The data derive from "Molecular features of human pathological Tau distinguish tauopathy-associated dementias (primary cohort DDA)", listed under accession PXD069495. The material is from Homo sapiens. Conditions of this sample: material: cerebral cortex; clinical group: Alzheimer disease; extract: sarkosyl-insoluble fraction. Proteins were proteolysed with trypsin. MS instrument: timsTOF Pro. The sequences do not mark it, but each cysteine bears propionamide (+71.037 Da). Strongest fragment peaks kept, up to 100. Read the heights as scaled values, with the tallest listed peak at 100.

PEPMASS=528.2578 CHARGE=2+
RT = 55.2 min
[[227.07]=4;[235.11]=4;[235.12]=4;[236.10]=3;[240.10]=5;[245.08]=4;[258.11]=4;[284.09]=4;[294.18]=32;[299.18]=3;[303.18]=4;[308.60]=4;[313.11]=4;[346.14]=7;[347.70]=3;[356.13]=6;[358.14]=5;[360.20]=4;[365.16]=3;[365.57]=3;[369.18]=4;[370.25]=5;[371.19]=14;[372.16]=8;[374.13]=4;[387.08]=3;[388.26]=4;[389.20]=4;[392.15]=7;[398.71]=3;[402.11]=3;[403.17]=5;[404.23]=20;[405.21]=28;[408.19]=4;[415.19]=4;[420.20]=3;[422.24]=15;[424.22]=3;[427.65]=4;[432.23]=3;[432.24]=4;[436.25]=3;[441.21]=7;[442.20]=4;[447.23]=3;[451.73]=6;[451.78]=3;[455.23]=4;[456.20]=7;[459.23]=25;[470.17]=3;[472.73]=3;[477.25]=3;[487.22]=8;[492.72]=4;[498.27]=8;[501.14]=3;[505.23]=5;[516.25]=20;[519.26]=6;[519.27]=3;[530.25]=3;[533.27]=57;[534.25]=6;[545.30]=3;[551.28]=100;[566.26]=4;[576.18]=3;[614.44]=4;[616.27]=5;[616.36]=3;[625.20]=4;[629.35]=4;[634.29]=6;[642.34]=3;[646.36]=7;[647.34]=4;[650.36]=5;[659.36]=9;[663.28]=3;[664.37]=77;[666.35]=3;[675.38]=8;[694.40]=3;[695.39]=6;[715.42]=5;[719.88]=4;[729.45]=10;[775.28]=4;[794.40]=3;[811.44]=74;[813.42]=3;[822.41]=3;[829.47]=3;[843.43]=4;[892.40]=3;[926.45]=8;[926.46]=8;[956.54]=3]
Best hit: EDFIEQFK (0.99)
PTMs: none; Theoretical neutral mass: 1054.4971 Da; Matched intensity: 56%; From protein: Heat shock 70 kDa protein 12A (HSPA12A, O43301); Taxon: Homo sapiens; Observed mass: 1054.501 Da; Specificity: one end was not made by the enzyme
Identified fragments: y4 551.28 | y5 664.37 | y6 811.44 | y4-H2O 533.27 | y2 294.18 | y3-NH3 405.21 | y3-H2O 404.23 | y3 422.24 | internal IEQ 371.19 | y7 926.46 | b4-H2O 487.22 | b3 392.15 | y5-H2O 646.36 | y4-NH3 534.25 | b5-H2O 616.27 | b4 505.23 | y5-NH3 647.34 | b2-H2O 227.07 | b3-H2O 374.13 | y6-NH3 794.40